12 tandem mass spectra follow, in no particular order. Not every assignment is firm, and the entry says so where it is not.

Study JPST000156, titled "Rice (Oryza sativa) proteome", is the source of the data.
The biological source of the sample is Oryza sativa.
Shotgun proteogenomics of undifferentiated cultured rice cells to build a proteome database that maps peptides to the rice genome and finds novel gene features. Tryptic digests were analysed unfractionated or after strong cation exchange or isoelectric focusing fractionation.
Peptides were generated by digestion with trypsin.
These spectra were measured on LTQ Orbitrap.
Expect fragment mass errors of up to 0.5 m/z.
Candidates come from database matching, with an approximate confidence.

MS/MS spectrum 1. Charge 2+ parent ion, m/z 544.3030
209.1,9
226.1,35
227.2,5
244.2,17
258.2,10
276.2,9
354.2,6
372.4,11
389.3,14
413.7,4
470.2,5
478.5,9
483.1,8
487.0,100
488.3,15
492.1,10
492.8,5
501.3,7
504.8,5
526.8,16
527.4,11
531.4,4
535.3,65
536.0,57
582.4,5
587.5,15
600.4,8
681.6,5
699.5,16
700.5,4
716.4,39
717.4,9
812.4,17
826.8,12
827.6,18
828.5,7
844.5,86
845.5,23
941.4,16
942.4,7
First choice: DKQEVVIEK
Conf.: very strong, 99%
Modified residues: none
Precursor error: -0.6 ppm
Interpreted peaks: 226.1: b2-H2O; 244.2: b2; 258.2: y2-H2O; 276.2: y2; 354.2: b3-H2O; 372.4: b3 or y3-NH3; 389.3: y3; 413.7: y7-H2O²⁺; 470.2: y4-H2O; 483.1: b4-H2O; 487.0: y8²⁺; 488.3: y4; 501.3: b4; 535.3: p-H2O²⁺; 582.4: b5-H2O; 587.5: y5; 600.4: b5; 699.5: b6; 700.5: b6 13C; 716.4: y6; 717.4: y6 13C; 812.4: b7; 827.6: y7-NH3; 828.5: y7-NH3 13C; 844.5: y7; 845.5: y7 13C; 941.4: b8; 942.4: b8 13C

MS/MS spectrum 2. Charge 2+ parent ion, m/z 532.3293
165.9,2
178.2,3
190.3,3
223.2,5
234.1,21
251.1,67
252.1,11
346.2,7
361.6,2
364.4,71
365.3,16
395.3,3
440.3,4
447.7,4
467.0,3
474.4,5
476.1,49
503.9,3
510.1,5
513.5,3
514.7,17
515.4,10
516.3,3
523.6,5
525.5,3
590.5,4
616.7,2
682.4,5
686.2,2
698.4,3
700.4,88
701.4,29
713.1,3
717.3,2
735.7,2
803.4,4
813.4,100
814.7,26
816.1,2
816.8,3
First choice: IHLPELLTK
Conf.: strong, 95%
Modified residues: none
Precursor error: +0.3 ppm
Interpreted peaks: 223.2: a2; 234.1: b2-NH3; 251.1: b2; 346.2: b3-H2O; 364.4: b3; 365.3: b3 13C; 474.4: y4; 476.1: y8²⁺; 590.5: b5; 682.4: y6-H2O; 700.4: y6; 701.4: y6 13C; 813.4: y7

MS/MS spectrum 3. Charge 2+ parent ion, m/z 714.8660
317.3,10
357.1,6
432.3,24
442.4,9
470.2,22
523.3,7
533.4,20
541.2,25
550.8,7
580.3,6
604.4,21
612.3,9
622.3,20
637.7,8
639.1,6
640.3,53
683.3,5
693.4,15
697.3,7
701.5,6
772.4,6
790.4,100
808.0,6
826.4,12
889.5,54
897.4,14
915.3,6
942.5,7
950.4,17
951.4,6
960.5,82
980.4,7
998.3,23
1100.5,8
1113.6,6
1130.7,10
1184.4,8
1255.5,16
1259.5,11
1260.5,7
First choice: unassigned

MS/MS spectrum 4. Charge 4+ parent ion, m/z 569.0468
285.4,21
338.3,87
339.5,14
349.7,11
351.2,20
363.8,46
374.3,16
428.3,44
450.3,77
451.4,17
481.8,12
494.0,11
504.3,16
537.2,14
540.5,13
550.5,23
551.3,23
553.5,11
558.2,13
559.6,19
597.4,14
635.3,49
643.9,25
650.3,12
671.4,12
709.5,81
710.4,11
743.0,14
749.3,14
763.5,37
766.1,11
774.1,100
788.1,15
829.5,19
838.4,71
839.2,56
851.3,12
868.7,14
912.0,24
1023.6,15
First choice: unknown

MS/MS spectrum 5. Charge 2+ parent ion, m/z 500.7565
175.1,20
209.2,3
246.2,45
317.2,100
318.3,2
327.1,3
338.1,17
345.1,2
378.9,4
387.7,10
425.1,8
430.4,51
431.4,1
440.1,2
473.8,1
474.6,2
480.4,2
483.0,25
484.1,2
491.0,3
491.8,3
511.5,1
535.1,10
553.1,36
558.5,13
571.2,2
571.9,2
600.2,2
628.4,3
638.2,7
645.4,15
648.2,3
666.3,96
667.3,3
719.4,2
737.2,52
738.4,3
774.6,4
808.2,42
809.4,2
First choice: EPESQIAAR
Conf.: very strong, 99%
Modified residues: none
Precursor error: -0.1 ppm
Interpreted peaks: 175.1: y1; 209.2: b2-H2O; 246.2: y2; 317.2: y3; 338.1: b3-H2O; 378.9: y7-H2O²⁺; 387.7: y7²⁺; 425.1: b4-H2O; 430.4: y4; 431.4: y4 13C; 491.8: p-H2O²⁺; 558.5: y5; 571.2: b5; 628.4: y6-NH3; 645.4: y6; 666.3: b6-H2O; 774.6: y7; 809.4: b8-NH3

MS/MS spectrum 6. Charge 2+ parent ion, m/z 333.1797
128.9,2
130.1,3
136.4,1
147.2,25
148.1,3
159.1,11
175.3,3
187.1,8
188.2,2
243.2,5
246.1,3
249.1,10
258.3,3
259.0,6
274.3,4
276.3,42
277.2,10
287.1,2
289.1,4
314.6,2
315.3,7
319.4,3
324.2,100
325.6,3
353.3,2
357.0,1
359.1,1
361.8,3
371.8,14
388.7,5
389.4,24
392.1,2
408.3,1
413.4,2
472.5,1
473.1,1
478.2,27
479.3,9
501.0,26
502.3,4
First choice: no confident match

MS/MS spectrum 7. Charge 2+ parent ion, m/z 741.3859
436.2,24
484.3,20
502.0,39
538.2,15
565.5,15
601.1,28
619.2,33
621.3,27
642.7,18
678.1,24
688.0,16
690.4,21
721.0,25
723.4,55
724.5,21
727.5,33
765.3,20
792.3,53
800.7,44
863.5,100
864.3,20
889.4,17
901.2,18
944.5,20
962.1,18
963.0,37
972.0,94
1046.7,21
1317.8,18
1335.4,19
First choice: ETFAAVANLEAAFK
Conf.: very strong, 99%
Modified residues: none
Precursor error: +0.7 ppm
Interpreted peaks: 436.2: y4; 502.0: b5-H2O; 565.5: y5; 601.1: b6-H2O; 619.2: b6; 678.1: y6; 690.4: b7; 792.3: y7; 863.5: y8; 864.3: y8 13C; 889.4: a9; 944.5: y9-H2O; 1317.8: b13-H2O; 1335.4: b13

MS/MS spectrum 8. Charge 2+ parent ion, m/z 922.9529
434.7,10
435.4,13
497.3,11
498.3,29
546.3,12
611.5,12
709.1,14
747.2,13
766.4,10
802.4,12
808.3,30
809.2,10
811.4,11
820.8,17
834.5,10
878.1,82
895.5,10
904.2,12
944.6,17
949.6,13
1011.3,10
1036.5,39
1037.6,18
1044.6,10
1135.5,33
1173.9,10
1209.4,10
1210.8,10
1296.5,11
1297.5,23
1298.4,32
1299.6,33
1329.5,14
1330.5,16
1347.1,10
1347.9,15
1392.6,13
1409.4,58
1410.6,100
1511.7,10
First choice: unassigned

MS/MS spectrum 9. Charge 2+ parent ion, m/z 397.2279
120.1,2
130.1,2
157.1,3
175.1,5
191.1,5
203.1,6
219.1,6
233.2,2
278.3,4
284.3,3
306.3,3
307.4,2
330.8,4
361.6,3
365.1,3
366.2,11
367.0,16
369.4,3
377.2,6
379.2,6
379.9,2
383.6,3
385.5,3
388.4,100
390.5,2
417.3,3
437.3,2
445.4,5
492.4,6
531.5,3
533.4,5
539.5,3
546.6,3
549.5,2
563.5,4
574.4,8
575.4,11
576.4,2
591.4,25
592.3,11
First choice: TTVLTMK
Conf.: moderate, 65%
Interpreted peaks: 130.1: y1-NH3; 175.1: a2; 203.1: b2; 278.3: y2; 284.3: b3-H2O; 379.2: y3; 388.4: p-H2O²⁺; 492.4: y4; 574.4: y5-NH3; 591.4: y5; 592.3: y5 13C

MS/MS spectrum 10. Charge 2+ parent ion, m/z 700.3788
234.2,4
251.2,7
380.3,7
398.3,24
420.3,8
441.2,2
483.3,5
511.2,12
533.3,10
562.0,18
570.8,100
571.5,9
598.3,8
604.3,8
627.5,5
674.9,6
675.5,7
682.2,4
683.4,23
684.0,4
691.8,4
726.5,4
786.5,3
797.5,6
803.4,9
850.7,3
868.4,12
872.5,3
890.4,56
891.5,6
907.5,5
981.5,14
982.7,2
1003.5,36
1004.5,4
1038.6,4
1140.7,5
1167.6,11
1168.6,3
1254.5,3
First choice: not identified

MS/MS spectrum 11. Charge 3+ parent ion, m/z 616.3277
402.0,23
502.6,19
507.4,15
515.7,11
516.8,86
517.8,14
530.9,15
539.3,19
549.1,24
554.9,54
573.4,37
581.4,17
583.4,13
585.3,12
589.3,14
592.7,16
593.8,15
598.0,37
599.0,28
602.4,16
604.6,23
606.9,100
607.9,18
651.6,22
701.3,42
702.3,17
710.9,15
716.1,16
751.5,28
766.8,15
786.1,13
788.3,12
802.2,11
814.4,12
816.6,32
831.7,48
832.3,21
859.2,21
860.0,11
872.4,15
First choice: unassigned

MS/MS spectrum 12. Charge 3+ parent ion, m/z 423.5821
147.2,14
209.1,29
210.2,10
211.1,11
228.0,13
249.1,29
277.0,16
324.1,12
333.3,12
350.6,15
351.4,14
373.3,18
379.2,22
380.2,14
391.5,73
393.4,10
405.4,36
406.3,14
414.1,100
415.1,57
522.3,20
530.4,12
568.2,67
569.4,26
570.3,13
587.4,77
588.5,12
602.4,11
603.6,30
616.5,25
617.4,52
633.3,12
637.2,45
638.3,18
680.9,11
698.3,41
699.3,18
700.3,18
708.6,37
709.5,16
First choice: KLGRNPDDLIK
Conf.: moderate, 75%
Interpreted peaks: 147.2: y1; 350.6: y6²⁺; 373.3: y3; 391.5: b7²⁺; 603.6: y5